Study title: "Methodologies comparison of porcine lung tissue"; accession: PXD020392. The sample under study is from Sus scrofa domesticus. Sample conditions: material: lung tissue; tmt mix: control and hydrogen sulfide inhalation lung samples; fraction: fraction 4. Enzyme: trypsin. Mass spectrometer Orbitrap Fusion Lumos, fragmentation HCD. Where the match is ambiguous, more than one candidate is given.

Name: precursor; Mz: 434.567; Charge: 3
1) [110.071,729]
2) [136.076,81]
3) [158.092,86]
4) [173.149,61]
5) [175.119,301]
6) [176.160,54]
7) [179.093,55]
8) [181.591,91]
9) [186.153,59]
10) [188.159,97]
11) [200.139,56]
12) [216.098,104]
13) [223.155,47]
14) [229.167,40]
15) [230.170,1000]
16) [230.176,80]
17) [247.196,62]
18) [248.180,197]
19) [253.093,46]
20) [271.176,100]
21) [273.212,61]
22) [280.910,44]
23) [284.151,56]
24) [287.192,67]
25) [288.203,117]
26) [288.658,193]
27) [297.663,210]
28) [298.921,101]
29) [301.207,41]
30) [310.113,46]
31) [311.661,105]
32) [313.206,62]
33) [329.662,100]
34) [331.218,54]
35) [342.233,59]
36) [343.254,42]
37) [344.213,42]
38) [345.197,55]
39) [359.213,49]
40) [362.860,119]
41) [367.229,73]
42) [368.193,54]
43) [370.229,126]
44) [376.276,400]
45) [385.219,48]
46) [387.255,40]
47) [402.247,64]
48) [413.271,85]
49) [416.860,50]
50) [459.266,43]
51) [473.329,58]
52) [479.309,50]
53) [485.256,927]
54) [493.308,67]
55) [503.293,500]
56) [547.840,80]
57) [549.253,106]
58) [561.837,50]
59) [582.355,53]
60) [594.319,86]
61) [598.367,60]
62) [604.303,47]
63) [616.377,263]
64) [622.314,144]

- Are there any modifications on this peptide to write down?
  Yes, the peptide carries a TMT 6/10/11-plex tag on the N-terminus and oxidation on M1.

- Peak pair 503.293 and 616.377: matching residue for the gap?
  The interval measures 113.084 and matches leucine or isoleucine (L/I), residue mass 113.084.

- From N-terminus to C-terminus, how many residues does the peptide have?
  Number of residues: 9.

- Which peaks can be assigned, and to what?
  175.119 -> y1, 288.203 -> y2, 402.247 -> y3, 503.293 -> y4, 616.377 -> y5, 549.253 -> b3, 158.092 -> y1-NH3, 271.176 -> y2-NH3, 385.219 -> y3-NH3, 598.367 -> y5-H2O, 370.229 -> b2-CH4SO, 485.256 -> b3-CH4SO, 622.314 -> b4-CH4SO, 310.113 -> internal GDH, 110.071 -> immonium H, 230.170 -> intact tag

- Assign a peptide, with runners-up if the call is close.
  {"[+229.1629]-M[+15.9949]GDHLTNLR": "very high, 99%"}

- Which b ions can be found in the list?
  b3.

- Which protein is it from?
  Ferritin light chain (FTL, P19133), residues 48 to 56 (shared; other genes: 4).

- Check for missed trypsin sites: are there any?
  Zero missed sites.

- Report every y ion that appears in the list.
  y1, y2, y3, y4 and y5.